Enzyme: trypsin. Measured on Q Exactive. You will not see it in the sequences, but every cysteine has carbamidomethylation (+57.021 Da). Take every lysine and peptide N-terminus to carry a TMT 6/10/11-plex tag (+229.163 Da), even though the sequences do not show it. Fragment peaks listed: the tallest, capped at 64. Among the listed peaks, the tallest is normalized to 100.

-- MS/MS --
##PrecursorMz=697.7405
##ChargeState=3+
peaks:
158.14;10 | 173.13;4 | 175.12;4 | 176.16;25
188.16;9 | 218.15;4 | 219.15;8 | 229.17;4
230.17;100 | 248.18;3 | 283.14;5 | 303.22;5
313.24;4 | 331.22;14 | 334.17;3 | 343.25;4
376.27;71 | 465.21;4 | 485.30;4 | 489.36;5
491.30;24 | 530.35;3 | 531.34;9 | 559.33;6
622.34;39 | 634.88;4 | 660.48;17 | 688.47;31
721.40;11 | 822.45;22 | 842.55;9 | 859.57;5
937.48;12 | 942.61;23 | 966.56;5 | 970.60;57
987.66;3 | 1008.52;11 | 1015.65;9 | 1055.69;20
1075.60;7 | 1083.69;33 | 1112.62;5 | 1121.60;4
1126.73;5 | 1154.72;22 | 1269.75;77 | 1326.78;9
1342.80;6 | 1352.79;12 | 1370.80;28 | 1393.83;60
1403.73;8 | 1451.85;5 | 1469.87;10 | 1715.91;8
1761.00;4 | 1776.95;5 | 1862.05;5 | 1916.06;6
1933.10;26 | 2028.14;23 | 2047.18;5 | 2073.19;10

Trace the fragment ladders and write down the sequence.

A precursor at m/z 697.7405 with charge 3+ means a neutral mass of 2090.200 Da.

y ladder, read from the C-terminal end, beginning with water plus a proton (19.018):
y1 376.27: +357.25 = K(+229.16)
y2 491.30: +115.03 = D
y3 622.34: +131.04 = M
y4 721.40: +99.06 = V
y5 822.45: +101.05 = T
y6 937.48: +115.03 = D
y7 1008.52: +71.04 = A
y8 1121.60: +113.08 = L/I
y 1403.73: +282.13 = unidentified residues
y 1761.00: +357.27 = K(+229.16)
Last y ion to whole peptide (MH+): 330.21 = T with the terminal +229.16

b ions: N-terminus first, starting mass one proton (1.007):
b1 331.22: +330.21 = T with the terminal +229.16
b2 688.47: +357.25 = K(+229.16)
b4 842.55: +154.08 = a gap that may be G + P (this step gives no order)
b5 970.60: +128.05 = Q
b6 1083.69: +113.09 = L/I
b7 1154.72: +71.03 = A
b8 1269.75: +115.03 = D
b9 1370.80: +101.05 = T
b10 1469.87: +99.07 = V
Going from the last b ion to the whole peptide (MH+ minus water): 603.33 = unidentified residues

These steps get as far as TK(154.08 Da)QLADTVMDK, leaving the gaps open. Each L may be isoleucine.

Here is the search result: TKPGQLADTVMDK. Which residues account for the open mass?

Gap 154.08 -> PG (154.074)
Calculated mass 2090.201 Da; observed 2090.200 Da.

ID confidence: 0.99
Marked peaks: cleaved tag = 230.17, int(PGQ) = 283.14, a1 = 303.22, b1 = 331.22, y1 = 376.27, y2 = 491.30, y3 = 622.34, a2 = 660.48, b2 = 688.47, y4 = 721.40, y5 = 822.45, b4 = 842.55, y6 = 937.48, a5 = 942.61, b5 = 970.60, y7 = 1008.52, a6 = 1055.69, b6 = 1083.69, y8 = 1121.60, a7 = 1126.73, b7 = 1154.72, b8 = 1269.75, a9 = 1342.80, b9-H2O = 1352.79, b9 = 1370.80, y11 = 1403.73, b10-H2O = 1451.85, b10 = 1469.87, y12 = 1761.00